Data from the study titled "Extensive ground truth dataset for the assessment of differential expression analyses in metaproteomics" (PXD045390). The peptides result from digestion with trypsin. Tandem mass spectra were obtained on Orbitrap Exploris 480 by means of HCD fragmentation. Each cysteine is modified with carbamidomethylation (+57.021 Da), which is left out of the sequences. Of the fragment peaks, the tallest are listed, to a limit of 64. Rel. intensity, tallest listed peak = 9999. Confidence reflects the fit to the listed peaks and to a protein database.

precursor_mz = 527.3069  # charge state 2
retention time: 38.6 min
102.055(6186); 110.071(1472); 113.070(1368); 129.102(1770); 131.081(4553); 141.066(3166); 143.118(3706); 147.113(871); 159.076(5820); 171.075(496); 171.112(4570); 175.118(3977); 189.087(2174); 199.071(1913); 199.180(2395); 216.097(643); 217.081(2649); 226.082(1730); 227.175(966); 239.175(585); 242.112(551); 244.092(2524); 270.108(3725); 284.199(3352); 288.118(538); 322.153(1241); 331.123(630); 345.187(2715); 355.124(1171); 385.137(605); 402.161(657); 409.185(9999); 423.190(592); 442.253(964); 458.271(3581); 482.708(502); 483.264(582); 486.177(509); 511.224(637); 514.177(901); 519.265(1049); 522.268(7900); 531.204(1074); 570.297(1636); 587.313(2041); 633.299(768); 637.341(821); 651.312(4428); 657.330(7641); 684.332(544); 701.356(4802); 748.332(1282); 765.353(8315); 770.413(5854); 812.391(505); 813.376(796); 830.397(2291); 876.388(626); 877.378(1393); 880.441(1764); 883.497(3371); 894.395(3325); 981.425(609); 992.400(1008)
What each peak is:
ion	m/z
Imm-H	110.07
y1-H2O	129.10
a2	143.12
y1	147.11
b2	171.11
internal SGA	216.10
b3	284.20
y9++	442.25
y5	483.26
y6	570.30
y7	657.33
y8	770.41
y9	883.50
Leading candidate: AVIISSGAAHK [tentative, 50%]; else AVILSSGAAHK [tentative, 50%]
Observed mass: 1052.599 Da
Another precursor seems to contribute: ASENELSM[+15.9949]R, charge 2, m/z 526.74; its peaks: b2 159.08, y1 175.12, b3 288.12, y2 322.15, b4 402.16, y3 409.19, y4 522.27, b5 531.20, y5 651.31, y6 765.35, y7 894.40, y8 981.43